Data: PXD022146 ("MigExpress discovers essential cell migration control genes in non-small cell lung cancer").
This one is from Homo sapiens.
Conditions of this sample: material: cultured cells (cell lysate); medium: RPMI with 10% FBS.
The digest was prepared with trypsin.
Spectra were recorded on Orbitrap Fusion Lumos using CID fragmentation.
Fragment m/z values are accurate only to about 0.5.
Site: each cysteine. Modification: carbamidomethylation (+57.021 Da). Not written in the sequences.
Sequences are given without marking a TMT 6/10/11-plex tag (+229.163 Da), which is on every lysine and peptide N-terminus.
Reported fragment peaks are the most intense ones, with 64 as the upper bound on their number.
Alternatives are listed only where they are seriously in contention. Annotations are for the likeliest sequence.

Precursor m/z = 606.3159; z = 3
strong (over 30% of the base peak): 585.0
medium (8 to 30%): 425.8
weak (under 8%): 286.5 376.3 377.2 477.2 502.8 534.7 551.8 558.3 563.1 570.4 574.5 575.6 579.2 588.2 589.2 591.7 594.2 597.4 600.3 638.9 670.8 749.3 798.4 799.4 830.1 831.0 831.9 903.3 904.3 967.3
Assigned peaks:
mz,ion
376.3,y1 +K
477.2,y2 +T
967.3,y7
286.5,b3 2+ +ARD
425.8,b5 2+ +YD
588.2,y3-NH3
903.3,b6-H2O
600.3,prec-H2O 3+
589.2,y3-NH3 13C
904.3,b6-H2O 13C
Likeliest peptide: ARDYDAM(ox)GSQTK [secure, 99%]
Chemical formula: C70[13C]8H127N19[15N]2O26S
Error: +3.7 ppm
Share of listed intensity explained: 24%
Cleavages seen: 4 of 11
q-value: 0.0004
Protein: RuvB-like 2 (RUVBL2, Q9Y230)
Position in protein: 212-223
Taxon: Homo sapiens
Observed mass: 1815.926 Da
Stretches of unproven order: A1-D3, Y4-D5, A6-Q10